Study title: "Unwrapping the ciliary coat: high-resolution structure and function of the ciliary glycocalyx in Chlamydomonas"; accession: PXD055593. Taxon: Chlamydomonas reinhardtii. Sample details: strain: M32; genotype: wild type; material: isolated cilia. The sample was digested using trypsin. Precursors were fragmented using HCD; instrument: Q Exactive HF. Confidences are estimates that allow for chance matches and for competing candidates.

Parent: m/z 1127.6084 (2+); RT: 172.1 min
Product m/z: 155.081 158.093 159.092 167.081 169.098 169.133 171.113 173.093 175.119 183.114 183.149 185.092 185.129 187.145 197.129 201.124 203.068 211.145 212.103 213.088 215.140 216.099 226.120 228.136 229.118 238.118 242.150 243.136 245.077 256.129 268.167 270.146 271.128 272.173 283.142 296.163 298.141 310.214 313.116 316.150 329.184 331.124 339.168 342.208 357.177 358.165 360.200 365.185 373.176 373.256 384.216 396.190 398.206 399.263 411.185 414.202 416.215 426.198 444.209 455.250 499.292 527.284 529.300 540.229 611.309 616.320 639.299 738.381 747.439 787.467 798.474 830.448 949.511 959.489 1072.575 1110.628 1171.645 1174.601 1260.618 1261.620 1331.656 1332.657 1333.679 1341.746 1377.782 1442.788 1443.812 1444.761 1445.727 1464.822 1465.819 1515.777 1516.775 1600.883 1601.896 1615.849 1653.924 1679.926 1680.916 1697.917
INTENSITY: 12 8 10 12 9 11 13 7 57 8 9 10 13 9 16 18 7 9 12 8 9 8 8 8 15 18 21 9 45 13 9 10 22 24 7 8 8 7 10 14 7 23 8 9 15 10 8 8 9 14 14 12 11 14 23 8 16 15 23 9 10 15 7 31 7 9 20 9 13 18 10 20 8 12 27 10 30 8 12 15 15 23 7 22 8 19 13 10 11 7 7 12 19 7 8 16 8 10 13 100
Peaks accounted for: y16 1697.92 | y1 175.12 | y10 1171.65 | y9 1072.58 | b5 444.21 | y12 1341.75 | int IAG 242.15 | y7 830.45 | y13 1442.79 | int PSA-H2O 238.12 | a5 416.22 | b5-H2O 426.20 | int PSATGI 527.28 | int DIAG 357.18 | b3 316.15 | int PSA 256.13 | y8 959.49 | y5 616.32 | int GLP 268.17 | y1-NH3 158.09 | b3-H2O 298.14 | y3 360.20 | b2 203.07
What it could be:
1) SDIAGLPSATGIVLETIQQANR (firm)
Modified residues: none
Formula: C96H164N28O34
Calculated monoisotopic mass: 2253.1965 Da
Bond coverage: 13 of 21
Source protein: Uncharacterized protein (CHLRE_01g032150v5, A0A2K3E6T1)
Position in protein: 573-594
Organism: Chlamydomonas reinhardtii
Measured neutral mass: 2253.202 Da